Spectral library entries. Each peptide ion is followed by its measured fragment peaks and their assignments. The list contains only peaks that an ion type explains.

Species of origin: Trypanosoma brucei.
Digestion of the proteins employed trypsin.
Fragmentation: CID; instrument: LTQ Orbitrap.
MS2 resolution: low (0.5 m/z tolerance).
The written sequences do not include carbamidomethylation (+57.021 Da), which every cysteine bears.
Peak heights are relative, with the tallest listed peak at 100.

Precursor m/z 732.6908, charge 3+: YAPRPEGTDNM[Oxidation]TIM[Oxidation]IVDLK
375.35	14	y3
605.65	16	y10++
624.93	27	b11++
654.94	73	y17+++
675.59	18	b12++
714.37	100	b6
847.52	17	y7
854.93	21	y15++
862.05	20	b15++
911.44	22	b16++
969.10	56	b17++
981.83	87	y17++
987.42	14	b9
Probability correct: 99%

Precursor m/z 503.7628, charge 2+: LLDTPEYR
342.29	8	b3
443.29	9	b4
467.35	5	y3
494.78	100	p-H2O++
564.52	31	y4
665.40	11	y5
780.46	88	y6
Probability correct: 99%

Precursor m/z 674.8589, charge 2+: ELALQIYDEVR
243.06	9	b2
274.24	23	y2
403.36	19	y3
409.18	19	b4-H2O
461.90	6	y7++
518.31	53	y4
527.28	7	a5
553.82	13	y9++
555.32	20	b5
640.44	10	a6
650.32	67	b6-H2O
681.36	7	y5
794.56	100	y6
813.48	11	b7-H2O
831.37	12	b7
922.71	88	y7
928.42	6	b8-H2O
1035.61	25	y8
1106.81	27	y9
1174.58	28	b10
Probability correct: 99%

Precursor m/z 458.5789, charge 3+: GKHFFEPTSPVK
147.06	6	y1
295.27	12	a3
309.31	12	b5++
314.84	77	y6++
343.24	7	y3
364.85	45	b6-H2O++
373.90	93	b6++
422.21	9	b7++
430.26	9	y4
431.24	4	y4 13C
470.33	3	b4
472.98	3	b8++
516.56	10	b9++
531.42	9	y5
532.42	4	y5 13C
586.12	13	y10-H2O++
595.00	7	y10++
605.49	19	b11-H2O++
610.43	16	y6-H2O
614.46	52	b11++
617.45	7	b5
628.46	100	y6
629.57	26	y6 13C
746.53	41	b6
747.53	9	b6 13C
757.58	11	y7
944.62	4	b8
Probability correct: 99%

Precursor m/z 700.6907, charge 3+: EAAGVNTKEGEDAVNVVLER
304.22	16	y2
417.39	43	y3
516.51	48	y4
517.53	11	y4 13C
615.49	25	y5
637.15	41	b13++
677.59	76	b14-H2O++
686.50	51	b14++
729.63	71	y6 or y13++
743.59	21	b15++ or a8
784.19	100	b16-H2O++
792.94	30	b16++
828.48	36	y7
833.65	68	b17-H2O++
837.20	53	y15++
842.59	69	b17++
899.01	32	b18++
915.44	14	y17++
950.63	16	y18++
963.71	26	b19++
Probability correct: 99%